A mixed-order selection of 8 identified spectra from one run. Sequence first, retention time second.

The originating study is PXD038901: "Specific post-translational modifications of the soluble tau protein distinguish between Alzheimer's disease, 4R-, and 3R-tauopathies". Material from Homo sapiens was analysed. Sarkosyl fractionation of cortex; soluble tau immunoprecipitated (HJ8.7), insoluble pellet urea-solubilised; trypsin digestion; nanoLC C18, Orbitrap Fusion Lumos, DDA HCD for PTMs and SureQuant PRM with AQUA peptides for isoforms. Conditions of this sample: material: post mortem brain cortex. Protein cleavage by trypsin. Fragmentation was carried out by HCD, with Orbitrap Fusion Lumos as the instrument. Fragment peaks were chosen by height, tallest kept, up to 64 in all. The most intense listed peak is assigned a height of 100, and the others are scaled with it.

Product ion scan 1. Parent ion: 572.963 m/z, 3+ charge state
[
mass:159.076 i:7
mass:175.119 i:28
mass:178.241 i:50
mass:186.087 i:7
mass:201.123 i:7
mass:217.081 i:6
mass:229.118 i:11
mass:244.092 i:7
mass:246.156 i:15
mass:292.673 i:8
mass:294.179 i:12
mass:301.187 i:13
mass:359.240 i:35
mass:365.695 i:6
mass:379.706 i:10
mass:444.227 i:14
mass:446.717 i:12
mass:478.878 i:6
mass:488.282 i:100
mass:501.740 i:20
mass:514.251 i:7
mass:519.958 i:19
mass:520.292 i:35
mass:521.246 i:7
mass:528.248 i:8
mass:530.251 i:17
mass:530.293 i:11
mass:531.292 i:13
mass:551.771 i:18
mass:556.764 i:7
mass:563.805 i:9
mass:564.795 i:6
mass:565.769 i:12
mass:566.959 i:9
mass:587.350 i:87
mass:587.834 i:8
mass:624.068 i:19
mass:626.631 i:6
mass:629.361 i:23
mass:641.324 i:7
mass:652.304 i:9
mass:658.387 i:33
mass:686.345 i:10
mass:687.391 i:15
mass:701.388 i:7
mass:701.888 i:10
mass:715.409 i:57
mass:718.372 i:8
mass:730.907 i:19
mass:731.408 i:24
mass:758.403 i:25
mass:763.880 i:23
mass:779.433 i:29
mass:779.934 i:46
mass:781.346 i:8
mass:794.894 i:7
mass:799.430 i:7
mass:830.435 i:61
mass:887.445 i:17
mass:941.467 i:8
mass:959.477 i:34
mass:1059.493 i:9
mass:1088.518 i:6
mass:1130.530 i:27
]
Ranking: {"KGKSEVEEN[+0.9840]GAVEIAR": 0.99}
Annotated peaks: 175.119: y1, 201.123: int(EV-CO), 217.081: int(SE), 229.118: int(EV), 244.092: int(N[+0.9840]GA), 246.156: y2, 294.179: y5 2+, 359.240: y3, 379.706: b7 2+, 444.227: b8 2+, 488.282: y4, 501.740: b9 2+, 521.246: b10-H2O 2+, 530.251: b10 2+, 530.293: b5, 556.764: b11-H2O 2+, 565.769: b11 2+, 566.959: precursor-H2O 3+, 587.350: y5, 629.361: b6, 658.387: y6, 715.409: y7, 758.403: b7, 794.894: y15 2+, 830.435: y8, 887.445: b8, 941.467: y9-H2O, 959.477: y9, 1059.493: b10, 1088.518: y10, 1130.530: b11
Eluted at 19.1 min

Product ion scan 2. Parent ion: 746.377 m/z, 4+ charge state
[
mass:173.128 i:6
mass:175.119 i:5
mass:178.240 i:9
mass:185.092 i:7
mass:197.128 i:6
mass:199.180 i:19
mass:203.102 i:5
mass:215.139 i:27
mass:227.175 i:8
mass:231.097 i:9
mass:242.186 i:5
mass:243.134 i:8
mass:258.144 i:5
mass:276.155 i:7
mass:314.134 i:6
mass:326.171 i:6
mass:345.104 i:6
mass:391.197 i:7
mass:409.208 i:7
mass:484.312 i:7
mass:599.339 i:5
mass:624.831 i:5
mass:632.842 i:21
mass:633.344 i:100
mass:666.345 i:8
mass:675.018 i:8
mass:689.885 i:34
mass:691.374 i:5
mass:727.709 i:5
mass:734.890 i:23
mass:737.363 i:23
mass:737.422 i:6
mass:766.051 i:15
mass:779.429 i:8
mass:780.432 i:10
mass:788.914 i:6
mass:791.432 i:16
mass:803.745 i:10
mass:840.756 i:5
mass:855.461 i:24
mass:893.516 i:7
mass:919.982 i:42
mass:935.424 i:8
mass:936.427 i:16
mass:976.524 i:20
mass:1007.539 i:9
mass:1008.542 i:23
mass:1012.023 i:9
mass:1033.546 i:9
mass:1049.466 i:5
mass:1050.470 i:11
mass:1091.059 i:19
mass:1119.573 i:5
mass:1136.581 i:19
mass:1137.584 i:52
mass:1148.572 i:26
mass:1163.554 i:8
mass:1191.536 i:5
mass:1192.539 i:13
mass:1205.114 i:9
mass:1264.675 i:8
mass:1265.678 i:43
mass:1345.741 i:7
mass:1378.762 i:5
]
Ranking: {"ELTTEIDN[+0.9840]NIEQISSYKSEITELRR": 0.90, "ELTTEIDNN[+0.9840]IEQISSYKSEITELRR": 0.05}
Annotated peaks (top candidate): 175.119: y1, 215.139: a2, 243.134: b2, 326.171: b3-H2O, 345.104: int(DN[+0.9840]N), 691.374: y11 2+, 727.709: y18 3+, 734.890: y12 2+, 766.051: y19 3+, 791.432: y13 2+, 803.745: y20 3+, 855.461: y14 2+, 919.982: y15 2+, 976.524: y16 2+, 1033.546: y17 2+, 1091.059: y18 2+, 1148.572: y19 2+, 1205.114: y20 2+
Eluted at 41.4 min

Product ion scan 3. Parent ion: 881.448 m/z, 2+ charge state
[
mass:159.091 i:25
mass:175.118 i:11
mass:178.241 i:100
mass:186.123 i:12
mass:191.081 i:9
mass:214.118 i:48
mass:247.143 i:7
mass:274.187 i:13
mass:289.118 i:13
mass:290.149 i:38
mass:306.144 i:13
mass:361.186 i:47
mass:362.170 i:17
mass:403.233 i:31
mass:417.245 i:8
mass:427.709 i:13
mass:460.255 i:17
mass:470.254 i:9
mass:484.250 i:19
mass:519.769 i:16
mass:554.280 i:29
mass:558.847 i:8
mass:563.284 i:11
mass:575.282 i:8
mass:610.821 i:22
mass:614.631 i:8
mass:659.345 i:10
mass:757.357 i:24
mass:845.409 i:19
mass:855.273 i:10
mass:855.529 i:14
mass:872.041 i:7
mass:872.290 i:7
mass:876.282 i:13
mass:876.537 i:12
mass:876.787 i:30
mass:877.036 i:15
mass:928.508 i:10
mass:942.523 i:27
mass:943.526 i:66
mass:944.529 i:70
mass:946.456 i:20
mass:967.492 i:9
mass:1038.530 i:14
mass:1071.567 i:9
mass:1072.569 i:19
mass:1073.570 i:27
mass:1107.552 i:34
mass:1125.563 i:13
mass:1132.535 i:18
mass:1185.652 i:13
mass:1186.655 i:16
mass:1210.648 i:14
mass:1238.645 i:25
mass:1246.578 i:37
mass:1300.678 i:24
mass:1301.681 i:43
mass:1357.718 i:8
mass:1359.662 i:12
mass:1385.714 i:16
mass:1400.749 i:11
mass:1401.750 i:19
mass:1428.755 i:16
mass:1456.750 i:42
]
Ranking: {"[+43.0058]-FVLINWTGEGVNDVR": 0.90}
Annotated peaks: 159.091: imm. W, 175.118: y1, 191.081: b1, 274.187: y2, 290.149: b2, 403.233: b3, 659.345: y6, 845.409: y8, 946.456: y9, 1132.535: y10, 1246.578: y11, 1359.662: y12
Eluted at 58.7 min

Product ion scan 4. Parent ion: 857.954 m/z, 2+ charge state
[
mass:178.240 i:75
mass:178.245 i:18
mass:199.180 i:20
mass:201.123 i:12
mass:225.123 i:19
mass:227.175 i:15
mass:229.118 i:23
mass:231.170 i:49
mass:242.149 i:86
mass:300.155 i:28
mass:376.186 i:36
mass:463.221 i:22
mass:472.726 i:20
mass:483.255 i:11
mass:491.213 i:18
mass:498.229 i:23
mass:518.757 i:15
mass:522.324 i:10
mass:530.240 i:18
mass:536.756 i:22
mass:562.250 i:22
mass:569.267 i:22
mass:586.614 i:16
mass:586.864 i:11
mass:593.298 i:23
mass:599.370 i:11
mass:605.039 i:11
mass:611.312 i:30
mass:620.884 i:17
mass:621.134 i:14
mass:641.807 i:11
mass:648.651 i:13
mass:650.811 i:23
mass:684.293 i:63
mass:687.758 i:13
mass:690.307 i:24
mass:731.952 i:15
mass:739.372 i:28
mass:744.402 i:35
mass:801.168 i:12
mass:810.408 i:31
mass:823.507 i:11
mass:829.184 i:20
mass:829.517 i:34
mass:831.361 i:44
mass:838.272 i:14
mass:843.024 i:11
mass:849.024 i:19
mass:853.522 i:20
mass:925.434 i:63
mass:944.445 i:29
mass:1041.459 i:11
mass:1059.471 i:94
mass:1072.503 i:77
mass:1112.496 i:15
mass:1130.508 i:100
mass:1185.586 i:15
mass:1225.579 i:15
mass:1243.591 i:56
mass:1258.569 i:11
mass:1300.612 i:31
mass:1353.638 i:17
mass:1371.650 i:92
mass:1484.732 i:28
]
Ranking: {"IQPGSQQADFLDALIV": 0.99}
Annotated peaks: 225.123: b2-NH3, 231.170: y2, 242.149: b2, 300.155: int(LDA), 376.186: int(DFL), 483.255: b5, 491.213: int(DFLD), 498.229: int(PGSQQ), 569.267: int(PGSQQA), 593.298: b6-H2O, 611.312: b6, 739.372: b7, 810.408: b8, 925.434: b9, 1072.503: b10, 1185.586: b11, 1300.612: b12, 1353.638: b13-H2O, 1371.650: b13, 1484.732: b14
Eluted at 57.2 min

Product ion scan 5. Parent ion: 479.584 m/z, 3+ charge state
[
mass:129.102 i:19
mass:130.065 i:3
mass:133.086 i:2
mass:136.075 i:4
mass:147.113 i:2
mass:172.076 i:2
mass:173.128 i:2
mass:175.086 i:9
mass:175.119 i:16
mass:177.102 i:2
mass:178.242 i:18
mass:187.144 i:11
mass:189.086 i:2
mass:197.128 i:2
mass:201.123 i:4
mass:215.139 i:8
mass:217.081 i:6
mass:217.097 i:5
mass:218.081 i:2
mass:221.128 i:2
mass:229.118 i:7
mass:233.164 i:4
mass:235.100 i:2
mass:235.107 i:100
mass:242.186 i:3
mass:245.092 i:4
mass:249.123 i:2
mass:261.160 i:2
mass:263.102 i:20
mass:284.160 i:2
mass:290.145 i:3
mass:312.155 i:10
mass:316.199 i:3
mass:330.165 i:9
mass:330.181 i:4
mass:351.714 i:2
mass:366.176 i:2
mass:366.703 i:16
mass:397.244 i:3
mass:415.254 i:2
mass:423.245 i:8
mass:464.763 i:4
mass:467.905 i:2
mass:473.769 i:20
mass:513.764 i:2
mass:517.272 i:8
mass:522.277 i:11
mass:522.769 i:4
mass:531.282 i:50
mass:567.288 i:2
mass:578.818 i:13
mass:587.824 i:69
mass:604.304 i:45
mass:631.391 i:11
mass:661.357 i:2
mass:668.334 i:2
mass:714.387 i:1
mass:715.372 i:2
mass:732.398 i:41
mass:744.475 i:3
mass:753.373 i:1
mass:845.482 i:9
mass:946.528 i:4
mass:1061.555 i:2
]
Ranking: {"DFLDTIKSNLDR": 0.99}
Annotated peaks: 175.119: y1, 187.144: int(TI-CO), 189.086: int(DT-CO), 197.128: int(TI-H2O), 201.123: int(LD-CO), 215.139: int(TI), 217.081: int(DT), 229.118: int(LD), 233.164: int(FL-CO), 235.107: a2, 242.186: int(IK), 245.092: b2-H2O, 261.160: int(FL), 263.102: b2, 290.145: y2, 312.155: int(LDT-H2O), 330.165: int(LDT), 366.703: y6 2+, 423.245: y7 2+, 464.763: y8-H2O 2+, 473.769: y8 2+, 517.272: y4, 522.277: y9-H2O 2+, 522.769: y9-NH3 2+, 531.282: y9 2+, 578.818: y10-H2O 2+, 587.824: y10 2+, 604.304: y5, 661.357: y11 2+, 714.387: y6-H2O, 715.372: y6-NH3, 732.398: y6, 845.482: y7, 946.528: y8, 1061.555: y9
Eluted at 45.8 min

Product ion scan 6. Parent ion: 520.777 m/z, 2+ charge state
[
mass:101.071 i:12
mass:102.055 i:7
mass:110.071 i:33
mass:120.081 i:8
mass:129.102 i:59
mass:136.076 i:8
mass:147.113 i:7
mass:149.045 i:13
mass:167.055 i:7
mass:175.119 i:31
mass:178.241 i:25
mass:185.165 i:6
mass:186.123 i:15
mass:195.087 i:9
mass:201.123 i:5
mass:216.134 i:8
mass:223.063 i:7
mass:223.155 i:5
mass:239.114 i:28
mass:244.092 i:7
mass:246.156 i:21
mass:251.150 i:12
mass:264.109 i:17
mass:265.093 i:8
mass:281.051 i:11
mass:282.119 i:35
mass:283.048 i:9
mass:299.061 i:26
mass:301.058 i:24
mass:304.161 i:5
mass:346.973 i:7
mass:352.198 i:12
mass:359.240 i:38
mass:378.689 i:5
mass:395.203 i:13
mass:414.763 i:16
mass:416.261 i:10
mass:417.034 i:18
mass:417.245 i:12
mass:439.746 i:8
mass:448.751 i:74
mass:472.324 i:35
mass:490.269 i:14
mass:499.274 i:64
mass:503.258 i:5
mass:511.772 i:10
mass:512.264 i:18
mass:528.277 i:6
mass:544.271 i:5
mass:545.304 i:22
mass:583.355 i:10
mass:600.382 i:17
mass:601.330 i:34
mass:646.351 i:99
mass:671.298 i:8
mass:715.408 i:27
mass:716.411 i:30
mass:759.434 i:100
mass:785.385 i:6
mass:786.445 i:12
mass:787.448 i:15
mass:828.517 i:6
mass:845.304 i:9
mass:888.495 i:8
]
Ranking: {"[+43.0058]-THLTELQR": 0.90}
Annotated peaks: 101.071: imm. Q, 102.055: imm. E, 110.071: imm. H, 175.119: y1, 264.109: b2-H2O, 282.119: b2, 352.198: int(HLT), 395.203: b3, 416.261: y3, 439.746: y7-H2O 2+, 448.751: y7 2+, 511.772: precursor-H2O 2+, 512.264: precursor-NH3 2+, 528.277: y4-NH3, 545.304: y4, 646.351: y5, 759.434: y6
Eluted at 23.6 min

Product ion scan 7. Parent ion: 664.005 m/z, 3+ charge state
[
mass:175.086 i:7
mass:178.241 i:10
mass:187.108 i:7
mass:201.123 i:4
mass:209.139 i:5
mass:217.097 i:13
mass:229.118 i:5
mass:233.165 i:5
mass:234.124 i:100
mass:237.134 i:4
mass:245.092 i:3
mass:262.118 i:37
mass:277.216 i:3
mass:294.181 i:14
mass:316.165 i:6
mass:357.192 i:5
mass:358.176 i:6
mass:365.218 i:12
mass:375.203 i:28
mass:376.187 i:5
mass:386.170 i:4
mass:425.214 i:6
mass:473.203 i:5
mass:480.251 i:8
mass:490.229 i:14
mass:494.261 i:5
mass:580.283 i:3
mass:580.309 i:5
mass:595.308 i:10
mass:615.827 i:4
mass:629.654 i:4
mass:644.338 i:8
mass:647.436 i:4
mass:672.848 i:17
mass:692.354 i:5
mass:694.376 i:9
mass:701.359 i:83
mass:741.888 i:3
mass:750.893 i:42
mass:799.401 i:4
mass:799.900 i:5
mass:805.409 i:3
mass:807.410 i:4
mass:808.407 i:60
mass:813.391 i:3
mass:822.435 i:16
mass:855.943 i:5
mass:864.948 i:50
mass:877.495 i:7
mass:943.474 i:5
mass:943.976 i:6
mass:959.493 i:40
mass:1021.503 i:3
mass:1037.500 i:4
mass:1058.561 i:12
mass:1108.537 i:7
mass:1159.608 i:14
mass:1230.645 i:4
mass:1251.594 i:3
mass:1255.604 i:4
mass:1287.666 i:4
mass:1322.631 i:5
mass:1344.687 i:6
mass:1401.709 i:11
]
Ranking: {"NFLDVGGGATVHQVTEAFK": 0.99}
Annotated peaks: 201.123: int(TV), 209.139: int(VH-CO), 229.118: int(LD), 234.124: a2, 237.134: int(VH), 245.092: b2-NH3, 262.118: b2, 294.181: y2, 357.192: b3-H2O, 358.176: b3-NH3, 365.218: y3, 375.203: b3, 376.187: int(FLD), 473.203: b4-NH3, 480.251: y8 2+, 490.229: b4, 494.261: y4, 580.309: y10 2+, 595.308: y5, 615.827: y11 2+, 644.338: y12 2+, 672.848: y13 2+, 692.354: y14-H2O 2+, 694.376: y6, 701.359: y14 2+, 741.888: y15-H2O 2+, 750.893: y15 2+, 799.401: y16-H2O 2+, 799.900: y16-NH3 2+, 805.409: y7-NH3, 808.407: y16 2+, 813.391: b16 2+, 822.435: y7, 855.943: y17-H2O 2+, 864.948: y17 2+, 959.493: y8, 1058.561: y9, 1159.608: y10, 1230.645: y11, 1287.666: y12, 1344.687: y13, 1401.709: y14
Eluted at 41.9 min

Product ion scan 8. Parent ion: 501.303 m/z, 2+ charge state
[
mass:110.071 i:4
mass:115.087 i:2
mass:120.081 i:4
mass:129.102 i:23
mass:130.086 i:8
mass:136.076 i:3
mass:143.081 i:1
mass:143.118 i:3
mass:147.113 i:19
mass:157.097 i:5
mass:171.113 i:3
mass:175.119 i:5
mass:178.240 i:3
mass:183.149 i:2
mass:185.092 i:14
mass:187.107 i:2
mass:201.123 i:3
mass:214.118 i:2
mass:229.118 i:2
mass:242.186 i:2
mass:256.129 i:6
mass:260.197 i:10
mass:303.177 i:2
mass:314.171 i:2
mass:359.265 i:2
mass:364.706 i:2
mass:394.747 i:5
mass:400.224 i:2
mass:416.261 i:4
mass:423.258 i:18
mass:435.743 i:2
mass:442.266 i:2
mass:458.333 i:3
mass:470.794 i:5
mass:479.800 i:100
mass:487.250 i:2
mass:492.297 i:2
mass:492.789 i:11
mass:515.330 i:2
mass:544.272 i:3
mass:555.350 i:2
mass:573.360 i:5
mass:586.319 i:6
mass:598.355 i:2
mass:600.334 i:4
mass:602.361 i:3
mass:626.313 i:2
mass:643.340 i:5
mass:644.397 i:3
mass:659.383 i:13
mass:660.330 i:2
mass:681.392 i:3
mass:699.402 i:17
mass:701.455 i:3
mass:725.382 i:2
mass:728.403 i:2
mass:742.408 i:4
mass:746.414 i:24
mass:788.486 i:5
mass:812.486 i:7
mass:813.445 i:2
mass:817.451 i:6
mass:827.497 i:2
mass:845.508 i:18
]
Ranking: {"[+43.0058]-LGSKDVVIK": 0.85}
Annotated peaks: 129.102: a1, 130.086: y1-NH3, 147.113: y1, 157.097: b1, 214.118: b2, 242.186: y2-H2O, 260.197: y2, 314.171: int(DVV), 359.265: y3, 394.747: y7 2+, 423.258: y8 2+, 442.266: int(KDVV), 458.333: y4, 492.297: precursor-H2O 2+, 492.789: precursor-NH3 2+, 544.272: b5, 555.350: y5-H2O, 573.360: y5, 626.313: b6-NH3, 643.340: b6, 701.455: y6, 725.382: b7-NH3, 742.408: b7, 788.486: y7, 827.497: y8-H2O, 845.508: y8
Eluted at 27.6 min